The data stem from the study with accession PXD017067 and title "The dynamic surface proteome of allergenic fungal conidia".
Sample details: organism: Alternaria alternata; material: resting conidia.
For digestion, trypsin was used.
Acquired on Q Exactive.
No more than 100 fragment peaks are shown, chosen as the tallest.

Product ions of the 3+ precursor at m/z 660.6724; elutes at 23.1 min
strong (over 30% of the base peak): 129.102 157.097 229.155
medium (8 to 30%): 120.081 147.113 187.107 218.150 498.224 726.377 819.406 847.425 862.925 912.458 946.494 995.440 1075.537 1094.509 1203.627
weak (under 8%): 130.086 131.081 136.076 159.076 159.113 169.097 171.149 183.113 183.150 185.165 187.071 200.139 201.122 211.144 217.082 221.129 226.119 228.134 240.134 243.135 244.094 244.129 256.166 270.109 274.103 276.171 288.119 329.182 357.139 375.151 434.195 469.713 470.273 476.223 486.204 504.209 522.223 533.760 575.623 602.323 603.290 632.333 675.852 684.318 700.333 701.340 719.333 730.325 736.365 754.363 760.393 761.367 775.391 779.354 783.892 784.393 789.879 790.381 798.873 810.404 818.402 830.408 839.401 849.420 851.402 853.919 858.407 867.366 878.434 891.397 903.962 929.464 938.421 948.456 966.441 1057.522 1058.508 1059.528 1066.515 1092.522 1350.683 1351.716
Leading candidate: GVVSADTFKEVSQREEAK (confidence 0.99)
Mods: none | Theoretical neutral mass: 1978.9960 Da | Explained intensity: 59% | Bond coverage: 14 of 17 | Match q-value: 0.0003 | Order taken from the database: G1-V2, R14-E16
What each peak is: y1 = 147.113; y2 = 218.150; y5 = 632.333; y6 = 760.393; y7 = 847.425; y8 = 946.494; y9 = 1075.537; y10 = 1203.627; y10^2 = 602.323; y11^2 = 675.852; y12^2 = 726.377; y13^2 = 783.892; y14^2 = 819.406; y15^2 = 862.925; y15^3 = 575.623; y16^2 = 912.458; b2 = 157.097; b3 = 256.166; y1-17 = 130.086; y2-18 = 200.139; y2-17 = 201.122; y3-18 = 329.182; y8-17 = 929.464; y9-18 = 1057.522; y9-17 = 1058.508; y14-18^2 = 810.404; y15-18^2 = 853.919; a2 = 129.102; int(SA-28) = 131.081; int(SA) = 159.076; int(VS-28) = 159.113; int(VS-18) = 169.097; int(AD) = 187.071; int(VS) = 187.107; int(DT) = 217.082; int(ADT-18) = 270.109; int(SAD) = 274.103; int(FK) = 276.171; int(ADT) = 288.119; int(SADT) = 375.151; immonium F = 120.081; y13^2 iso1 = 784.393